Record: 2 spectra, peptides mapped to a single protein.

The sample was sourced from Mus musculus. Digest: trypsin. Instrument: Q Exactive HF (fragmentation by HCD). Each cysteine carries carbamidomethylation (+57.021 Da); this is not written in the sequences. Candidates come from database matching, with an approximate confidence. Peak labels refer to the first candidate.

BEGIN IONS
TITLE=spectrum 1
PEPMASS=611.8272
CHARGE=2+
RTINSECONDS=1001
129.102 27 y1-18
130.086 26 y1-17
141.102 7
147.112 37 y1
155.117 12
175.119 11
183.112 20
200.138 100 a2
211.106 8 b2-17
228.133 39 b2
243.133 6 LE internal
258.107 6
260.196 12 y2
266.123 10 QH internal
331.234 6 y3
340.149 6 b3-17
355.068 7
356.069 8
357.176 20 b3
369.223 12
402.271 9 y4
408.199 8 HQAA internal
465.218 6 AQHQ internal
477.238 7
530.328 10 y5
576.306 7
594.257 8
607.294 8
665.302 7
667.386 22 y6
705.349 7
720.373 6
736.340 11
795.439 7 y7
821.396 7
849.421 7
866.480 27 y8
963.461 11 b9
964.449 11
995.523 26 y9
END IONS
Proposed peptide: NLEAQHQAAIK
Conf.: 99%
Probable co-eluting peptide: QEMQEVQSSR (2+), giving 175.119 y1; 258.107 b2; 477.238 y4; 576.306 y5; 705.349 y6; 964.449 y8

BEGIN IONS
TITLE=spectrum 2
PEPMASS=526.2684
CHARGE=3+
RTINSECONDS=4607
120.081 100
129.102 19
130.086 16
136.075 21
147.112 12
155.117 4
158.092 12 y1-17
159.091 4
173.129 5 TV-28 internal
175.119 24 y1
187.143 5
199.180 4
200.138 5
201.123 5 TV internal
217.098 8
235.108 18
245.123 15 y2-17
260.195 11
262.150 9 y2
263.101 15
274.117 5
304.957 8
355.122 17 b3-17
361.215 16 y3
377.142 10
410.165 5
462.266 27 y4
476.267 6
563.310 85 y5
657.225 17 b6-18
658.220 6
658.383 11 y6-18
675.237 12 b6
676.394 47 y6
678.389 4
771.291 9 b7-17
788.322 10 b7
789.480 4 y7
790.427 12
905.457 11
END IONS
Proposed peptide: QENMGDLLLTTVSR
Conf.: 99%

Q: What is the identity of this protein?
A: Pericentrin (Pcnt, P48725).